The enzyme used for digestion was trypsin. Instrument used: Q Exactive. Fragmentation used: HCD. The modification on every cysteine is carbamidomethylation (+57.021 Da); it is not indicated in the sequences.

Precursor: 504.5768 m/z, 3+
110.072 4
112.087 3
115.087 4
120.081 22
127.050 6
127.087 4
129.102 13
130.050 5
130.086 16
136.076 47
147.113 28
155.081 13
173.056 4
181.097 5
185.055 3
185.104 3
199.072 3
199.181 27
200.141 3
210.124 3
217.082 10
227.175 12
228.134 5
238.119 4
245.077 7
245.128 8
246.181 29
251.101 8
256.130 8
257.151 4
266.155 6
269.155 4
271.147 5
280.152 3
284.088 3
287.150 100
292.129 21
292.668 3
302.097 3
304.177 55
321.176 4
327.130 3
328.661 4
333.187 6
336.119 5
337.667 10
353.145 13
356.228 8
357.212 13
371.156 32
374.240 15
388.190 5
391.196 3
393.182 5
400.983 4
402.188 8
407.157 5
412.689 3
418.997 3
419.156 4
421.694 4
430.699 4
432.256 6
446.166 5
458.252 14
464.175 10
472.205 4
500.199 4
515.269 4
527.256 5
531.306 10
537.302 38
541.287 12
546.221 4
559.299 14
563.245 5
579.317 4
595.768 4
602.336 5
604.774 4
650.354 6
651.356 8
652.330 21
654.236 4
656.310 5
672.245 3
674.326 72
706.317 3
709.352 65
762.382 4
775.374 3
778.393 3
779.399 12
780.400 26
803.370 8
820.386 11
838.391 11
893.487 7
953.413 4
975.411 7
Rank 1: no reliable match
Precursor neutral mass: 1510.709 Da